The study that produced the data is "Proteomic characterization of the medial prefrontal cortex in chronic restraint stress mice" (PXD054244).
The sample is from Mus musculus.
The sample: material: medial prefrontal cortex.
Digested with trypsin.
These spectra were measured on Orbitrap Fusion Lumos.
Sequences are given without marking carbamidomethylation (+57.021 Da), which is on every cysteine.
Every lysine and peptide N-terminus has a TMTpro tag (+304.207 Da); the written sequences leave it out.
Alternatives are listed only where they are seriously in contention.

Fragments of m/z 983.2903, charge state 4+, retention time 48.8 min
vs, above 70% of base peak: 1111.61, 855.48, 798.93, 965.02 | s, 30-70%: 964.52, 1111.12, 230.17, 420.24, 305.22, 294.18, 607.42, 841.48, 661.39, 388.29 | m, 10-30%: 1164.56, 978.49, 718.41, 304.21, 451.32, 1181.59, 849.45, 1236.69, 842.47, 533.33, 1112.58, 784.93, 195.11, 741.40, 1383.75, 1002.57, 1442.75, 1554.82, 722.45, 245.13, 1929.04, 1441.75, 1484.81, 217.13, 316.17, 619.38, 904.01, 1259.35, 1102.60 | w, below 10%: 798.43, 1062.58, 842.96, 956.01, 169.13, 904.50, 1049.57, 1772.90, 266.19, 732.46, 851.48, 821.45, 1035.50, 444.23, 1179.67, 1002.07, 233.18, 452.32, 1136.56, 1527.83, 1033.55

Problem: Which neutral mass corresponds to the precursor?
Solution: Neutral mass = 4 × (m/z − 1.00728) = 3929.132 Da.

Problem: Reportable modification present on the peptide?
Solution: No.

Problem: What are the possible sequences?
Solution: DLQGMEGEKLPPVPFAQTFGTNLEDRK, probability 99%

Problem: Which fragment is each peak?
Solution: [(855.48, "b10(2+)"), (798.93, "b9(2+)"), (965.02, "y14(2+) iso1"), (964.52, "y14(2+)"), (1111.12, "y17(2+)"), (420.24, "b1"), (305.22, "cleaved tag"), (294.18, "internal-PPV"), (607.42, "y2"), (661.39, "b3"), (1164.56, "b8"), (978.49, "b6"), (718.41, "b4"), (304.21, "y2(2+)"), (451.32, "y1"), (849.45, "b5"), (1236.69, "y8"), (533.33, "b2"), (195.11, "internal-PP"), (1383.75, "y9"), (1002.57, "b13(2+) iso1"), (722.45, "y3"), (245.13, "internal-PF"), (1484.81, "y10"), (217.13, "internal-PF-CO"), (316.17, "internal-PFA"), (619.38, "internal-GEK"), (904.01, "b11(2+)"), (1102.60, "y17-NH3(2+)"), (798.43, "y11-NH3(2+)"), (1062.58, "y16(2+)"), (956.01, "y14-NH3(2+)"), (732.46, "internal-GEKL"), (851.48, "y4"), (1035.50, "b7"), (444.23, "internal-PFAQ"), (1179.67, "y7"), (1002.07, "b13(2+)"), (1136.56, "a8")]

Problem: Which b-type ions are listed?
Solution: b1, b2, b3, b4, b5, b6, b7, b8, b9, b10, b11 and b13.